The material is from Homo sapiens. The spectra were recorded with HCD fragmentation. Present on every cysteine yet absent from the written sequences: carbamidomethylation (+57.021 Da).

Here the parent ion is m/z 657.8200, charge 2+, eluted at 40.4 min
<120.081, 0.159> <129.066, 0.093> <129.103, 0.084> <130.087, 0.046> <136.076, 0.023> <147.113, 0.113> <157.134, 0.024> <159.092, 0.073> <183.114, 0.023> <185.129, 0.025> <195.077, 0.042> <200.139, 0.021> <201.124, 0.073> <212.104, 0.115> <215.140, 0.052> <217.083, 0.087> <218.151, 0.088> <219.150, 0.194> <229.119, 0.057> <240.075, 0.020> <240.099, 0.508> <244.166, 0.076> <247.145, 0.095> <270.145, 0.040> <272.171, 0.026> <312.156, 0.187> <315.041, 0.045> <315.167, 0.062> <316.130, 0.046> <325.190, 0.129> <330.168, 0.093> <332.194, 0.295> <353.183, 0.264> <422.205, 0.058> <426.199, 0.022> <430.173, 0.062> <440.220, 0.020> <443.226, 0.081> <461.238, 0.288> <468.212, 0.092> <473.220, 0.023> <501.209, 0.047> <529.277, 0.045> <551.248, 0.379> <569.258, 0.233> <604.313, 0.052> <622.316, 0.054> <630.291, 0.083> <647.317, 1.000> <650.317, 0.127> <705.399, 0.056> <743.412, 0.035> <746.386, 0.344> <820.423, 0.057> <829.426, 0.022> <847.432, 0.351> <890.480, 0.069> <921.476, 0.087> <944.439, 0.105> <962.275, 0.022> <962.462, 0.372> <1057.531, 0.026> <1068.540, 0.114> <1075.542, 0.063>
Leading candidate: [Gln->pyro-Glu]-QQLDTVWENAK
Confidence: 99%
Mods: cyclisation to pyroglutamate on the N-terminus; Chemical formula: C58H87N15O20; Mass error: +0.2 ppm; Backbone bonds with an ion: 9 of 10; Protein: Ecto-ADP-ribosyltransferase 3 (ART3, Q13508); Protein positions: 64-74; Protein's organism: Homo sapiens
Assignments: y1 (147.11) | y2 (218.15) | y3 (332.19) | y4 (461.24) | y5 (647.32) | y6 (746.39) | y7 (847.43) | y8 (962.46) | y9 (1075.54) | b2 (240.10) | b3 (353.18) | b4 (468.21) | b5 (569.26) | y1-H2O (129.10) | y1-NH3 (130.09) | y2-H2O (200.14) | y2-NH3 (201.12) | y3-NH3 (315.17) | y4-H2O (443.23) | y5-NH3 (630.29) | y7-H2O (829.43) | y8-NH3 2+ (473.22) | y9-H2O (1057.53) | b5-H2O (551.25) | b6-H2O (650.32) | a2 (212.10) | a3 (325.19) | int. DT (217.08) | int. LD (229.12) | int. LDT-H2O (312.16) | int. WE (316.13) | int. LDT (330.17) | int. WEN (430.17) | int. WENA (501.21) | Imm-W (159.09)